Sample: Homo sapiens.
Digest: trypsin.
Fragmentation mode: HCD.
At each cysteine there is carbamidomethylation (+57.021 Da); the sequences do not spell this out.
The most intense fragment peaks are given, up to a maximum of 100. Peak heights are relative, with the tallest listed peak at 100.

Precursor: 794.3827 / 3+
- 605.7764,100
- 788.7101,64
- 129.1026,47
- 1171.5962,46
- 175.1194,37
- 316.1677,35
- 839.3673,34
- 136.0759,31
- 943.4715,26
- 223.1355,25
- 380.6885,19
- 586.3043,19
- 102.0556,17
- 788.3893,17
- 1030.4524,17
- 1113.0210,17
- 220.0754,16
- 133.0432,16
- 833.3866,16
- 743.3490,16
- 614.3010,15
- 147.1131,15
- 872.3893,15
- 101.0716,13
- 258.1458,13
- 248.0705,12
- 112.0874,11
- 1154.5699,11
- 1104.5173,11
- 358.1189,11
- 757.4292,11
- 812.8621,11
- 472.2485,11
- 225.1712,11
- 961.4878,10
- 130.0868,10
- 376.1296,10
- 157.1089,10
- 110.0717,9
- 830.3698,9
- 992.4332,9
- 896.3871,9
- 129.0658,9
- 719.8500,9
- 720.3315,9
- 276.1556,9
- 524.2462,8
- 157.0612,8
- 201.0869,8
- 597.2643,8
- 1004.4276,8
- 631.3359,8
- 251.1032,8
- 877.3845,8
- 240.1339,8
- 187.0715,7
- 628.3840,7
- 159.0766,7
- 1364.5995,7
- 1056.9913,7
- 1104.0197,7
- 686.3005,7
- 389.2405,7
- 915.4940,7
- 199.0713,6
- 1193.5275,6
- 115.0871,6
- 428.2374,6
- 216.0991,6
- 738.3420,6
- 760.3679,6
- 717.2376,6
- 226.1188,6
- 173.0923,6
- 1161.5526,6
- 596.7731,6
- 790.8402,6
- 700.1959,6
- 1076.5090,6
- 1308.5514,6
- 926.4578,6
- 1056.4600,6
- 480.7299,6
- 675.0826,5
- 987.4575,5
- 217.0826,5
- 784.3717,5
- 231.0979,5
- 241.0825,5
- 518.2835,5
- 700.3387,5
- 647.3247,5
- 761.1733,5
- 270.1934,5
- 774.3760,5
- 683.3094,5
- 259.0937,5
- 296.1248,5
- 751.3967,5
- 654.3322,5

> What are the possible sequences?
1) RLKTEEGEIDYSAEEGENRR 99%

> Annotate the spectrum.
mz,ion
175.1194,y1
223.1355,y3(2+)
631.3359,y5
316.1677,y5(2+)
760.3679,y6
380.6885,y6(2+)
480.7299,y8(2+)
524.2462,y9(2+)
605.7764,y10(2+)
812.8621,y14(2+)
877.3845,y15(2+)
992.4332,y17(2+)
1113.0210,y19(2+)
270.1934,b2
628.3840,b5
757.4292,b6
472.2485,b8(2+)
1171.5962,b10
586.3043,b10(2+)
1104.0197,b19(2+)
157.1089,y1-H2O
428.2374,y3-NH3
614.3010,y5-NH3
743.3490,y6-NH3
872.3893,y7-NH3
1030.4524,y9-NH3
1193.5275,y10-NH3
596.7731,y10-H2O(2+)
597.2643,y10-NH3(2+)
1308.5514,y11-NH3
1104.5173,y19-NH3(2+)
926.4578,b8-NH3
1154.5699,b10-NH3
788.3893,p-H2O(3+)
788.7101,p-NH3(3+)
159.0766,internal-SA
173.0923,internal-AE-CO
187.0715,internal-EG
201.0869,internal-AE
231.0979,internal-TE
241.0825,internal-EE-H2O
251.1032,internal-YS
259.0937,internal-EE
102.0556,imm. E
112.0874,imm. R-NH3
136.0759,imm. Y